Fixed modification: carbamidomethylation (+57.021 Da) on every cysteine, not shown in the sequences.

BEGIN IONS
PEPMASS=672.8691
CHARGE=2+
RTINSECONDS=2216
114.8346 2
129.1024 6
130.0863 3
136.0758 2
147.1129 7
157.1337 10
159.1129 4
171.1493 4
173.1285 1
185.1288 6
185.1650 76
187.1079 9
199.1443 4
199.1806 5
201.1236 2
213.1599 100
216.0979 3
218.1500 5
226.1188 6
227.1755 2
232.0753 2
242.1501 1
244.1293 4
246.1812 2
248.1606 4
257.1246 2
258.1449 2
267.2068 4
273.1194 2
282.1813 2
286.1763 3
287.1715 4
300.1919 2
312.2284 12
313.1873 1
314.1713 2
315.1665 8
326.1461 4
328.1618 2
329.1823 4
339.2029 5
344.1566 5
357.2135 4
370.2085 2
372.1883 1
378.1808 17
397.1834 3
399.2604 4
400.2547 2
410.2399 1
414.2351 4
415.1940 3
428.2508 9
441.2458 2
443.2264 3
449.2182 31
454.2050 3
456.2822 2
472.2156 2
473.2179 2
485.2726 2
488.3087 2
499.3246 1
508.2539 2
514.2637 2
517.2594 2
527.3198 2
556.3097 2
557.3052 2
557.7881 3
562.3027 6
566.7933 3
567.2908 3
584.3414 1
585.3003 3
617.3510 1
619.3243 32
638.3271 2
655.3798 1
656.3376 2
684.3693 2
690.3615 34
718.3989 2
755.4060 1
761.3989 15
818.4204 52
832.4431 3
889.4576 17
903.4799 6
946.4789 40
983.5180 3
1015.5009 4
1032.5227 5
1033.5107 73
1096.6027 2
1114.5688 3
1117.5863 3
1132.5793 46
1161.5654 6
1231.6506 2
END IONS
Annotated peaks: {"b_2": 213.1599, "a_2": 185.1650, "y_12": 1033.5107, "y_9": 818.4204, "y_13": 1132.5793, "y_11": 946.4789, "y_7": 690.3615, "y_6": 619.3243, "y_4": 449.2182, "y_3": 378.1808, "y_10": 889.4576, "y_8": 761.3989, "b_3": 312.2284, "int. VS": 187.1079, "int. VSGA": 315.1665, "y_1": 147.1129, "y_5": 562.3027, "y_1-H2O": 129.1024, "int. VSG-H2O": 226.1188, "y_2": 218.1500, "int. VSG": 244.1293, "int. VV-CO": 171.1493, "int. VS-CO": 159.1129, "b_4": 399.2604, "y_12-H2O": 1015.5009, "int. VV": 199.1443, "y_1-NH3": 130.0863, "int. SGA": 216.0979, "y_13++ isotope": 567.2908, "y_13++": 566.7933, "y_13-H2O++": 557.7881, "y_13-H2O": 1114.5688, "int. VVS": 286.1763, "int. GAGA": 257.1246, "y_12++": 517.2594, "y_14": 1231.6506, "y_2-NH3": 201.1236, "b_6": 527.3198, "b_5": 456.2822, "int. SGAG": 273.1194, "y_12-H2O++": 508.2539, "int. AC": 232.0753, "b_8": 655.3798, "int. AGI": 242.1501, "int. AAGI": 313.1873, "a_6": 499.3246, "b_7": 584.3414}
Candidate: IVVSGAGAAGIACAK - 0.99
Modified residues: only the fixed ones
Molecular formula: C57H101N17O18S
Monoisotopic mass: 1343.7231 Da
Mass error: +0.4 ppm
Cleavages seen: 14 of 14
Probable co-eluting peptide: ALEEANTELEVK [z=2] - b_2 185.1288, y_2 246.1812, b_3 314.1713, y_4 488.3087, y_5 617.3510, y_6 718.3989, y_7 832.4431, y_8 903.4799, y_9 1032.5227, y_10 1161.5654

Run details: The study covers Sulfurospirillum multivorans and Sulfurospirillum cavolei NBRC 109482. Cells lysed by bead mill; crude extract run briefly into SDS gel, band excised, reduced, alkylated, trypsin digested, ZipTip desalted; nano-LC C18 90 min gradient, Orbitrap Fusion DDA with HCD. The sample: material: cells; extract: crude extract, short SDS gel cleanup. The digest was prepared with trypsin. Mass spectrometer Orbitrap Fusion, fragmentation HCD.